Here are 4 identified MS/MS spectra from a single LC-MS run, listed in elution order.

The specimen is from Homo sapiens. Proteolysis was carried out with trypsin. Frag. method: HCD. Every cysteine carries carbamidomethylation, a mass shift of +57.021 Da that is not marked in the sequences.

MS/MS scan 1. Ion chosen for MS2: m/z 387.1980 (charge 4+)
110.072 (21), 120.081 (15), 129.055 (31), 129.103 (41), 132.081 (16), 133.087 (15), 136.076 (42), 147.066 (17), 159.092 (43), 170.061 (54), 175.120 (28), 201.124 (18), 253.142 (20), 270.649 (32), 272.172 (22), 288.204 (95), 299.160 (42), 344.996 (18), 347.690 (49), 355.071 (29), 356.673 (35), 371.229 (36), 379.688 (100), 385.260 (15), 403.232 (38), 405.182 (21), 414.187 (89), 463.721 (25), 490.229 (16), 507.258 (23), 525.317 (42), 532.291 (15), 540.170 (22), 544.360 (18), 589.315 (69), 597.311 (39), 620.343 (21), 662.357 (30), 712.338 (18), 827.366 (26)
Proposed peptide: TKYNLVDDGHDLR - secure, 99%
Modified residues: none; Molecular formula: C66H104N20O23; Mass error: +3.0 ppm
Assigned peaks: [(110.072, "immonium H"), (136.076, "immonium Y"), (175.120, "y1"), (270.649, "y4 2+"), (288.204, "y2"), (299.160, "y5 2+"), (356.673, "y6 2+"), (403.232, "y3"), (405.182, "y7-H2O 2+"), (414.187, "y7 2+"), (463.721, "y8 2+"), (490.229, "b4-NH3"), (507.258, "b4"), (597.311, "y5"), (620.343, "b5"), (712.338, "y6"), (827.366, "y7")]

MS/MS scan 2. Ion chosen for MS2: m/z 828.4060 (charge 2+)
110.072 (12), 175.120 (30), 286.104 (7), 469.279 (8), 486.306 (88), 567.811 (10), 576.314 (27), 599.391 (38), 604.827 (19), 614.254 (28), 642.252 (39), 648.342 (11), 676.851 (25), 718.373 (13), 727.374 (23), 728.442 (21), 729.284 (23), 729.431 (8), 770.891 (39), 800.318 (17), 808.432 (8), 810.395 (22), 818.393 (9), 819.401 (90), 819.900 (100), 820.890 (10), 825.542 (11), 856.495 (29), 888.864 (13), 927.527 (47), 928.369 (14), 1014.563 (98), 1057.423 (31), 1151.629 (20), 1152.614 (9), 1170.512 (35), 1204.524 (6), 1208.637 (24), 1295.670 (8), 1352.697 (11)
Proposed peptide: N(+0.98)STGSGHSAQELPTIR - secure, 99%
Modified residues: deamidation on N1; Molecular formula: C67H110N22O27; Mass error: +3.8 ppm
Assigned peaks: [(110.072, "immonium H"), (175.120, "y1"), (286.104, "b3-H2O"), (469.279, "y4-NH3"), (486.306, "y4"), (576.314, "y10 2+"), (599.391, "y5"), (604.827, "y11 2+"), (614.254, "a7"), (642.252, "b7"), (648.342, "y12 2+"), (676.851, "y13 2+"), (718.373, "y14-H2O 2+"), (727.374, "y14 2+"), (728.442, "y6"), (729.284, "b8"), (770.891, "y15 2+"), (800.318, "b9"), (819.401, "p-H2O 2+"), (819.900, "p-NH3 2+"), (856.495, "y7"), (927.527, "y8"), (928.369, "b10"), (1014.563, "y9"), (1057.423, "b11"), (1151.629, "y10"), (1170.512, "b12"), (1208.637, "y11"), (1295.670, "y12"), (1352.697, "y13")]

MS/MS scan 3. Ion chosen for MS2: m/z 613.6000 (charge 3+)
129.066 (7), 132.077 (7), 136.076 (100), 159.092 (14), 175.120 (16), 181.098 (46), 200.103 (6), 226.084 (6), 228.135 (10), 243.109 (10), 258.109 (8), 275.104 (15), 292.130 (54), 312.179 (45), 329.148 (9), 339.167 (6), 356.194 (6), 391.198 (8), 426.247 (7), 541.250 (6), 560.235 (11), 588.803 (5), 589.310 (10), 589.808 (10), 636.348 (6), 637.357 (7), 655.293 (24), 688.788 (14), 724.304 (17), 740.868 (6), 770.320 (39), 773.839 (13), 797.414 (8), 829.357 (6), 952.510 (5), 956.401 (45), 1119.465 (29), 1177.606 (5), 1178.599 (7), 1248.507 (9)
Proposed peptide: YQVAGAEYWDNNDHR via the M+1 peak - probable, 90%
Modified residues: none; Molecular formula: C80H108N24O27
Assigned peaks: [(129.066, "AG internal"), (136.076, "immonium Y"), (159.092, "immonium W"), (175.120, "y1"), (200.103, "AGA internal"), (228.135, "QV internal"), (258.109, "GAE internal"), (275.104, "b2-NH3"), (292.130, "b2"), (312.179, "y2"), (329.148, "AGAE internal"), (356.194, "QVAG internal"), (391.198, "b3"), (541.250, "y4"), (560.235, "y8 2+"), (655.293, "y5"), (688.788, "y11 2+"), (724.304, "y12 2+"), (770.320, "y6"), (773.839, "y13 2+"), (829.357, "y14-NH3 2+"), (956.401, "y7"), (1119.465, "y8"), (1248.507, "y9")]

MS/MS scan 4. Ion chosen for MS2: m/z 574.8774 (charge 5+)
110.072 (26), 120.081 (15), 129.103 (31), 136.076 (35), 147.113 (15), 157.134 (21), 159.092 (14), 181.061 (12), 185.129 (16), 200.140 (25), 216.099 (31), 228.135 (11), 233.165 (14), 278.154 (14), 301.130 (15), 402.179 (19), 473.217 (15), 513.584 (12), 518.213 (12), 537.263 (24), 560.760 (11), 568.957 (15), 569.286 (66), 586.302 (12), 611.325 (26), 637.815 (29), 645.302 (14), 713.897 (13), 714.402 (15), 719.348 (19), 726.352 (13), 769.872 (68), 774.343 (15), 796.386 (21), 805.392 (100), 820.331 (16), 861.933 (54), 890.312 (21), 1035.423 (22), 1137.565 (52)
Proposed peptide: SQKWDEM(+15.99)NILATYHPADKDYGLMK - secure, 99%
Modified residues: oxidation on M7; Molecular formula: C127H192N32O40S2; Mass error: +3.2 ppm
Assigned peaks: [(110.072, "immonium H"), (129.103, "y1-H2O"), (136.076, "immonium Y"), (147.113, "y1"), (157.134, "LA-CO internal"), (159.092, "immonium W"), (185.129, "LA internal"), (200.140, "NI-CO internal"), (216.099, "b2"), (228.135, "NI internal"), (278.154, "y2"), (301.130, "YH internal"), (402.179, "TYH internal"), (473.217, "ATYH internal"), (513.584, "y13 3+"), (518.213, "b8 2+"), (537.263, "y14 3+"), (569.286, "y10 2+"), (611.325, "y5"), (637.815, "y11 2+"), (645.302, "b5"), (719.348, "y12 2+"), (726.352, "y6"), (769.872, "y13 2+"), (774.343, "b6"), (796.386, "y14-H2O 2+"), (805.392, "y14 2+"), (861.933, "y15 2+"), (1035.423, "b8"), (1137.565, "y10")]